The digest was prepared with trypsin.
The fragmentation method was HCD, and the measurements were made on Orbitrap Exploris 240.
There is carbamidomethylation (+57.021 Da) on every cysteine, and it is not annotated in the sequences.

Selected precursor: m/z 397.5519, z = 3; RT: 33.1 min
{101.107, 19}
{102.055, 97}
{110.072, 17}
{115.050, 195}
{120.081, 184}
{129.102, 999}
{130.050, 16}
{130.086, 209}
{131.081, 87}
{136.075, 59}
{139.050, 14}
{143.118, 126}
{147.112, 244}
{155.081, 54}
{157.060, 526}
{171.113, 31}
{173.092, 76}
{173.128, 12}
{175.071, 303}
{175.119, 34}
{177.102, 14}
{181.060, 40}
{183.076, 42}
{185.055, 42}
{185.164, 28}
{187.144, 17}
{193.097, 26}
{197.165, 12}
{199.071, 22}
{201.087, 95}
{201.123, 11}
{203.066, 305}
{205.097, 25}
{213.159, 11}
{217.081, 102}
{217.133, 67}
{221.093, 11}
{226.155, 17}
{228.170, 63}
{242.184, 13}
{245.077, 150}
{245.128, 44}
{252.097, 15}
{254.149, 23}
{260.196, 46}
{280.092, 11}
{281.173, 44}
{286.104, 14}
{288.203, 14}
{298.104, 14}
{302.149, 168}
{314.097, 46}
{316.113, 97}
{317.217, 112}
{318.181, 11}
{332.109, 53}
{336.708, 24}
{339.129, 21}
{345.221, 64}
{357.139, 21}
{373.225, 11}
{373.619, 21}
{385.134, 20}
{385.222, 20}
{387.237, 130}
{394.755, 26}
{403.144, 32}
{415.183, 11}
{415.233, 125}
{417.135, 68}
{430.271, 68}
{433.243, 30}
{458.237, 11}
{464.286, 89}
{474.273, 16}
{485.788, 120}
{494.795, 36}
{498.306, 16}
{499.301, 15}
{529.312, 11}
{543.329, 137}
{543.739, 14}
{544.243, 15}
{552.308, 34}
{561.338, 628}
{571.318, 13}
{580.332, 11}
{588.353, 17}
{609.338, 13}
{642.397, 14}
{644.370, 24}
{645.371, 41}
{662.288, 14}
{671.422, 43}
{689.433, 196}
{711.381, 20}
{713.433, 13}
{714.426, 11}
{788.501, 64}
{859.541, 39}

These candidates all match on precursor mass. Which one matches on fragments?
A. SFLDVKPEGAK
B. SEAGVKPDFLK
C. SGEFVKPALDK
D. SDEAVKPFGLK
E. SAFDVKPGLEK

The answer is SDEAVKPFGLK, option D. Matching the b and y ions to the spectrum gives 2 for A, 4 for B, 3 for C, 17 for D and 3 for E.

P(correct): 99%
Fragment assignments: imm(K) = 101.107; imm(E) = 102.055; imm(F) = 120.081; y1-H2O = 129.102; y1-NH3 = 130.086; internal AV-CO = 143.118; y1 = 147.112; internal AV = 171.113; internal EA-CO = 173.092; a2 = 175.071; internal FG-CO = 177.102; internal EA-H2O = 183.076; b2-H2O = 185.055; internal EA = 201.087; b2 = 203.066; internal FG = 205.097; internal DE-CO = 217.081; internal PF-CO = 217.133; internal KP = 226.155; internal VK = 228.170; y2-H2O = 242.184; internal DE = 245.077; internal PF = 245.128; y2 = 260.196; y5(2+) = 281.173; internal DEA-H2O = 298.104; internal PFG = 302.149; b3-H2O = 314.097; internal DEA = 316.113; y3 = 317.217; internal FGL = 318.181; b3 = 332.109; y6-NH3(2+) = 336.708; y6(2+) = 345.221; internal KPF = 373.225; b4-H2O = 385.134; y7(2+) = 394.755; b4 = 403.144; internal DEAV = 415.183; internal PFGL = 415.233; y8(2+) = 430.271; y4 = 464.286; y9-H2O(2+) = 485.788; y9(2+) = 494.795; y10(2+) = 552.308; y5 = 561.338; y6 = 689.433; y7 = 788.501; y8 = 859.541